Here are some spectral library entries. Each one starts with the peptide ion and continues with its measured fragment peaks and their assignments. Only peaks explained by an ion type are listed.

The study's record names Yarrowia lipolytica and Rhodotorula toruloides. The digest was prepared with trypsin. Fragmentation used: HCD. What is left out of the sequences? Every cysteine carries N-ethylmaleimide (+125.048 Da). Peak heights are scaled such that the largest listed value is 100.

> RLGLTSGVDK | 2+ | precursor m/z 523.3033
129.1017 <29.7> = y_1-18
130.0857 <19.1> = y_1-17
147.1123 <50.2> = y_1
244.1289 <10.9> = y_2-18
245.1138 <4.2> = y_2-17
262.1394 <63.7> = y_2
334.1975 <6.9> = b_7-18(2+)
418.2295 <5.2> = y_4
440.2983 <7.9> = b_4
505.2656 <7.7> = y_5
514.2981 <36.8> = parent-18(2+)
514.7905 <37.4> = parent-17(2+)
541.3470 <9.4> = b_5
606.3096 <4.5> = y_6
628.3761 <8.6> = b_6
685.3983 <40.4> = b_7
756.4725 <38.3> = a_8
776.4181 <5.5> = y_8
784.4661 <73.5> = b_8
889.4997 <8.2> = y_9
899.4929 <100.0> = b_9
Match confidence: almost certain, 99%

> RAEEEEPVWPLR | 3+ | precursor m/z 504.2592
159.0912 <23.6> = imm(W)
169.1333 <13.5> = PV-28 internal
175.1186 <9.5> = y_1
193.1310 <4.3> = y_3(2+)
197.1278 <7.6> = PV internal
277.6577 <9.8> = y_4-17(2+)
286.1711 <6.8> = y_4(2+)
357.1862 <5.0> = b_3
368.2296 <3.7> = y_3-17
372.6622 <4.1> = b_6(2+)
384.2319 <26.4> = y_6(2+)
385.2562 <44.2> = y_3
421.1901 <5.3> = b_7(2+)
486.2315 <12.7> = b_4
563.7574 <3.6> = b_9(2+)
571.3359 <84.3> = y_4
587.2780 <4.9> = a_5
615.2729 <34.4> = b_5
670.4040 <17.3> = y_5
716.3228 <15.0> = a_6
726.3038 <4.6> = b_6-18
744.3162 <100.0> = b_6
767.4575 <38.8> = y_6
912.4437 <9.8> = a_8
922.4285 <3.4> = b_8-18
940.4361 <24.9> = b_8
Match confidence: almost certain, 99%

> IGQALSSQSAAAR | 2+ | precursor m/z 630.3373
171.1121 <3.6> = b_2
175.1183 <5.0> = y_1
185.1277 <2.6> = AL internal
186.0866 <7.3> = GQ internal
200.1022 <3.0> = QA internal
246.1553 <3.3> = y_2
257.1238 <13.2> = GQA internal
271.1758 <3.4> = a_3
299.1710 <27.2> = b_3
317.1922 <4.2> = y_3
342.2133 <6.9> = a_4
353.1812 <3.3> = b_4-17
370.2082 <26.0> = b_4
388.2306 <4.2> = y_4
455.2971 <7.3> = a_5
466.2656 <3.5> = b_5-17
475.2619 <11.1> = y_5
483.2924 <8.8> = b_5
536.2807 <14.8> = y_11-18(2+)
545.2867 <3.5> = y_11(2+)
565.2838 <3.1> = y_12-17(2+)
573.7960 <3.0> = y_12(2+)
603.3207 <9.7> = y_6
621.3328 <7.9> = parent-18(2+)
690.3524 <32.0> = y_7
759.3726 <3.3> = y_8-18
777.3837 <100.0> = y_8
872.4543 <2.1> = b_9
890.4675 <54.2> = y_9
943.4883 <2.5> = b_10
961.5037 <45.8> = y_10
1146.5823 <11.2> = y_12
Match confidence: almost certain, 99%